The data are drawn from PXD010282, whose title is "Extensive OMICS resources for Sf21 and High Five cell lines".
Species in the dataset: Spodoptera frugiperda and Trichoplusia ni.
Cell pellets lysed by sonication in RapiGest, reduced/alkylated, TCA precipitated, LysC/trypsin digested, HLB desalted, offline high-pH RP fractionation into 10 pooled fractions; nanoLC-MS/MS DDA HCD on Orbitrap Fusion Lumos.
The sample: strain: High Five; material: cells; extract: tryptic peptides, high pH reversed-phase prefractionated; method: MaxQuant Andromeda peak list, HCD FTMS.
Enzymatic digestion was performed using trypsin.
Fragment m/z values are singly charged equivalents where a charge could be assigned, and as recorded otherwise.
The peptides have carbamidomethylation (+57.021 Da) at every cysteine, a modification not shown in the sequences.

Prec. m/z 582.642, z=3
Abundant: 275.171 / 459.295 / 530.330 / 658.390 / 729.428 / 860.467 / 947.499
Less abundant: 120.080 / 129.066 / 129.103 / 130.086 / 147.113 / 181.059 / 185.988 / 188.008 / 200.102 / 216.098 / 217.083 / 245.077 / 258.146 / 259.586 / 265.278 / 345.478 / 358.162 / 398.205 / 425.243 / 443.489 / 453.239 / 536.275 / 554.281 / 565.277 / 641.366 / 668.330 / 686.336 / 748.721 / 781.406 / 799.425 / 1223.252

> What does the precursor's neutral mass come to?
Subtract 1.00728 from the m/z and multiply the result by 3: 1744.904 Da.

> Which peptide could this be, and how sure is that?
{"EDLLTNISMAQAALQK": "firm"}

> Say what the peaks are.
mz,ion
147.113,y1
275.171,y2
459.295,y4
530.330,y5
658.390,y6
729.428,y7
860.467,y8
947.499,y9
245.077,b2
358.162,b3
686.336,b6
799.425,b7
129.103,y1-H2O
130.086,y1-NH3
258.146,y2-NH3
641.366,y6-NH3
453.239,b4-H2O
554.281,b5-H2O
668.330,b6-H2O
781.406,b7-H2O
217.083,a2
200.102,internal-AQ
216.098,internal-TN

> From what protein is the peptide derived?
Uncharacterized protein LOC113492339 isoform X1 (LOC113492339, A0A7E5VBF2, Trichoplusia ni), residues 1368 to 1383.

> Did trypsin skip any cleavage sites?
Zero missed sites.

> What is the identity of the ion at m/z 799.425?
The ion at m/z 799.425 is b7, corresponding to the first 7 residues (EDLLTNI), charge 1+.